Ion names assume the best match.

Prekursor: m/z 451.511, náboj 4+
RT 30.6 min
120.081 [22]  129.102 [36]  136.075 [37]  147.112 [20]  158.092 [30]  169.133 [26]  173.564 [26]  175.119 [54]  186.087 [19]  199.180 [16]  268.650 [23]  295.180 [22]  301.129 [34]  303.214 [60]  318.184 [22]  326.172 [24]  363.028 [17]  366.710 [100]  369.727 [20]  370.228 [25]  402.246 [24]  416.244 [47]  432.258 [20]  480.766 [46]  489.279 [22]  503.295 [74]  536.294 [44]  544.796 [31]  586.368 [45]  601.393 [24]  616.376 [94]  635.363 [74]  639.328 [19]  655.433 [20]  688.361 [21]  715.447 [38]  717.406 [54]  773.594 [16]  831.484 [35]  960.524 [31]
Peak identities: b6++ 366.710; y5 616.376; y4 503.295; b5 635.363; y2 303.214; y1 175.119; b7++ 416.244; b8++ 480.766; b4 536.294; y6 715.447; b7 831.484; b8 960.524; b9++ 544.796; y1-NH3 158.092; internal-EVP 326.172; b4++ 268.650; b5++ 318.184; y3 432.258
Likeliest peptide: HRIEVPVEQVLAEKR 0.99
PTMs: none; Calculated mass: 1802.0163 Da; Bonds covered: 11 of 14; Residues whose order the peaks leave open: H1-E4

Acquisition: Digestion enzyme: trypsin. MS used: Orbitrap Fusion.